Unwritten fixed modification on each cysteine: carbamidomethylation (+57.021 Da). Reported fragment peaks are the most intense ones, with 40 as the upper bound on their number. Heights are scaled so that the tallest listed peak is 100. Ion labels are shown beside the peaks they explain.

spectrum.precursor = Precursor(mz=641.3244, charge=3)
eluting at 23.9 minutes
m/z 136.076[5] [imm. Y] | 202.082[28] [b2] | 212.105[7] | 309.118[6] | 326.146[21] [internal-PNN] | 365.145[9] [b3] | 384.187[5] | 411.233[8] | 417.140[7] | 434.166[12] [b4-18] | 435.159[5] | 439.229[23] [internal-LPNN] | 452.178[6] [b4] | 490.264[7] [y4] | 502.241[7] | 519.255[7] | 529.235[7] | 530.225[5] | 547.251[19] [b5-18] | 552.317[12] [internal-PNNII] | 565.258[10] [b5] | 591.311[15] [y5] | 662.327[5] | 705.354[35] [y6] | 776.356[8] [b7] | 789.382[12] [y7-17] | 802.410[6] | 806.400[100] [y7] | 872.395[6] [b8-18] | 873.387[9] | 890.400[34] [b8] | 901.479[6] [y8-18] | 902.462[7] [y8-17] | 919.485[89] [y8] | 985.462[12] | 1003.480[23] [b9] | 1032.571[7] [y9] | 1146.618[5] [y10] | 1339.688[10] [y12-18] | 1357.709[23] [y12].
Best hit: SNYSLPNNIITNTDVTR (confidence 99%)
Modifications: none; Elemental formula: C81H132N24O30; Calculated mass: 1920.9541 Da; Explained intensity: 85%; Stretches of unproven order: S1-N2, P6-N7, D14-R17

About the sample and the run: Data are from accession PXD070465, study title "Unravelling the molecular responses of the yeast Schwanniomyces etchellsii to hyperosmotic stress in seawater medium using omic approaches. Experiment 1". Experimental condition: organism: Schwanniomyces etchellsii; strain: CECT 11406; material: yeast cells. Enzyme: trypsin. Instrument = TripleTOF 6600+.